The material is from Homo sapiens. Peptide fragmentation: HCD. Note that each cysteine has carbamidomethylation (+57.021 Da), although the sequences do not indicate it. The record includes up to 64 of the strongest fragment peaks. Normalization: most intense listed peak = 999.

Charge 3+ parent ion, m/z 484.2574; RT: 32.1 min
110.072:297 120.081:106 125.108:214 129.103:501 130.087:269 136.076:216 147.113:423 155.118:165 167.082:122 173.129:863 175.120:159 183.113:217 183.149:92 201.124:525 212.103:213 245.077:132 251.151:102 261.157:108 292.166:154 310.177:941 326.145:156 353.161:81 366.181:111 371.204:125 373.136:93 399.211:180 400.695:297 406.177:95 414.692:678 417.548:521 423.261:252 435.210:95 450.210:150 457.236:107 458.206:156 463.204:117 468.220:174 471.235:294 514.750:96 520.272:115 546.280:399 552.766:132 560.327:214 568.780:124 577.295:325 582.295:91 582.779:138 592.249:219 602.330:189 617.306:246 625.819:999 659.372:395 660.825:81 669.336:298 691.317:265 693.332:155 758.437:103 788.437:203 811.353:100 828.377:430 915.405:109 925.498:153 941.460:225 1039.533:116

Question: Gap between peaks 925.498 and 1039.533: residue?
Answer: The spacing comes out at 114.035. That corresponds to asparagine (N), residue mass 114.043.

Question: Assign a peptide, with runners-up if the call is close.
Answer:
  LSPNNHEVHIYK (very likely)

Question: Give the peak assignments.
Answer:
| m/z | ion |
|---|---|
| 625.819 | y10++ |
| 310.177 | y2 |
| 173.129 | a2 |
| 201.124 | b2 |
| 417.548 | y10+++ |
| 129.103 | y1-H2O |
| 147.113 | y1 |
| 577.295 | y9++ |
| 669.336 | y11++ |
| 110.072 | immonium H |
| 130.087 | y1-NH3 |
| 691.317 | int(PNNHEV) |
| 423.261 | y3 |
| 617.306 | y10-NH3++ |
| 592.249 | int(PNNHE) |
| 183.113 | b2-H2O |
| 136.076 | immonium Y |
| 212.103 | int(PN) |
| 788.437 | y6 |
| 326.145 | int(PNN) |
| 292.166 | y2-H2O |
| 925.498 | y7 |
| 568.780 | y9-NH3++ |
| 463.204 | int(PNNH) |
| 1039.533 | y8 |
| 520.272 | y8++ |
| 366.181 | int(HEV) |
| 251.151 | int(HI) |
| 514.750 | b9++ |
| 660.825 | y11-NH3++ |